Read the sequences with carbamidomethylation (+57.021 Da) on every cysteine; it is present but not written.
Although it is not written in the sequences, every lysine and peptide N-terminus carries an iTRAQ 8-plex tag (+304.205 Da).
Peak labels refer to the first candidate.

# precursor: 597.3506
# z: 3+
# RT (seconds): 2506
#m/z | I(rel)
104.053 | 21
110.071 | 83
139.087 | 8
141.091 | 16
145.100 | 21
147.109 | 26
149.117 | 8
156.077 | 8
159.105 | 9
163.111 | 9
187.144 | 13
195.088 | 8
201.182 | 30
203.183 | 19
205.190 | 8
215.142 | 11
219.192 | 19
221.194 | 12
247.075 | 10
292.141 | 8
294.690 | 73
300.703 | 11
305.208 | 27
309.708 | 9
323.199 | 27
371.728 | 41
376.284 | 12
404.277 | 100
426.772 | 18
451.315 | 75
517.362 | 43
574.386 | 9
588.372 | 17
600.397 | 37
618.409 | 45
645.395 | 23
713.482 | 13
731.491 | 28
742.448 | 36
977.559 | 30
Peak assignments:
mz,ion
451.315,y1 +K
588.372,y2 +H
294.690,y2 2+
645.395,y3 +G
323.199,y3 2+
742.448,y4 +P
371.728,y4 2+
404.277,b1 +V
517.362,b2 +I
618.409,b3 +T
731.491,b4 +L
977.559,b6 +MD
600.397,b3-H2O
713.482,b4-H2O
376.284,a1
195.088,internal-GH
247.075,internal-MD
292.141,internal-PGH
104.053,imm(M)
110.071,imm(H)
305.208,tag ion
Interpretation: VITLMDAPGHK
Chance of being right: 99%
Also possible: none
Calculated monoisotopic mass: 1789.0381 Da
Bond coverage: 9 of 10
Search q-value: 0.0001
From protein: HBS1-like protein (HBS1L, A0A452E3M4)
Position in protein: 341-351
Precursor neutral mass: 1789.030 Da

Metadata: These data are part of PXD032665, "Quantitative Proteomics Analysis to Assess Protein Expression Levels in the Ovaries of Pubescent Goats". Source organism: Capra hircus. Sample details: strain: Anhui white goat; material: ovary; itraq mix: prepubertal and pubertal ovaries. The digesting enzyme was trypsin. Mass spectrometer used: Q Exactive HF.